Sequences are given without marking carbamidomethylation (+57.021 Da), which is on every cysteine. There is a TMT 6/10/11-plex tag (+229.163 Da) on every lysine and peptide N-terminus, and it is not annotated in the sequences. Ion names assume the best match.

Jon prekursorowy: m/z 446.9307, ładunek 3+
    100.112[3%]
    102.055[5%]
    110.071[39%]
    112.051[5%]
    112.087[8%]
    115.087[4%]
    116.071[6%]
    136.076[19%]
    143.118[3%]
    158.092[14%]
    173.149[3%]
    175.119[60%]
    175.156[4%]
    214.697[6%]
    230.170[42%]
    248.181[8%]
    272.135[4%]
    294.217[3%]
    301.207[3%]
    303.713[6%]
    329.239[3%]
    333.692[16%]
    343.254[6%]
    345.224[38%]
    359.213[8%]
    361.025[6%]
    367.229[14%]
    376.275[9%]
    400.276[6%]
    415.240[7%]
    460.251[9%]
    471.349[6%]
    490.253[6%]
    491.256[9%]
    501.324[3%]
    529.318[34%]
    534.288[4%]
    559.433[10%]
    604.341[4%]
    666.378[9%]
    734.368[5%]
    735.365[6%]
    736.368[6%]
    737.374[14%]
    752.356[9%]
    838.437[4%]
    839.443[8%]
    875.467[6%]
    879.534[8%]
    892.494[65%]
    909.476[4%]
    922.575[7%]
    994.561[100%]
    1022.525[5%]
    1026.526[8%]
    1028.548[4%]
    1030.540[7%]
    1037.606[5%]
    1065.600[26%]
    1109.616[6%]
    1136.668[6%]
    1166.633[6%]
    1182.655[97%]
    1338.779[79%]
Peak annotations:
y1 +R: 175.119
y3 +AV: 345.224
y4 +D: 460.251
y6 +YE: 752.356
b1 2+ +K: 294.217
b3 +YE: 879.534
b4 +D: 994.561
b5 +A: 1065.600
y1-NH3: 158.092
a1: 559.433
a5: 1037.606
precursor: 1338.779
imm E: 102.055
imm R-NH3: 112.087
imm Y: 136.076
whole tag: 230.170
Proposed peptide: KYEDAVR [95%]
Theoretical neutral mass: 1337.7709 Da; Explained intensity: 46%; Bond coverage: 5 of 6; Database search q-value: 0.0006; Source protein: Superkiller complex protein 3 (SKIC3, Q6PGP7); Residues: 287-293; Taxon: Homo sapiens; Order not fixed by the main ion series: Y2-E3

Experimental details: Source species: Homo sapiens. Recorded for this sample: material: esophageal biopsy; multiplexed: Barrett's esophagus, paired adjacent normal and non-Barrett's control biopsies. Digestion: trypsin. The experiment used Q Exactive HF-X as its mass spectrometer. Fragments with a clear isotope pattern were recalculated as singly charged ions.